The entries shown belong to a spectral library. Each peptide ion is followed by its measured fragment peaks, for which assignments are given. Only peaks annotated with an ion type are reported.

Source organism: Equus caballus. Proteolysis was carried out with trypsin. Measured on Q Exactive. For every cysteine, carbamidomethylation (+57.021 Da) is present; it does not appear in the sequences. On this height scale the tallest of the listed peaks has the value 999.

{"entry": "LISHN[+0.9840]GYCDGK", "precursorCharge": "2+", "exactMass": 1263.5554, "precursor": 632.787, "ions": [[110.072, 999, "H immonium"], [129.103, 678, "y1-H2O"], [130.087, 308, "y1-NH3"], [133.043, 167, "C(cam) immonium"], [136.076, 187, "Y immonium"], [147.113, 376, "y1"], [186.124, 209, "y2-H2O"], [197.104, 292, "int. SH-CO"], [199.181, 746, "a2"], [204.135, 786, "y2"], [207.088, 115, "int. SH-H2O"], [225.099, 819, "int. SH"], [227.176, 197, "b2"], [253.093, 157, "int. HN[+0.9840]"], [319.162, 225, "y3"], [340.125, 142, "int. SHN[+0.9840]"], [476.186, 260, "y8(2+)"], [479.193, 282, "y4"], [519.702, 191, "y9(2+)"], [699.277, 454, "y6"], [814.306, 716, "y7"], [1038.400, 249, "y9"]]}
Probability correct: 99%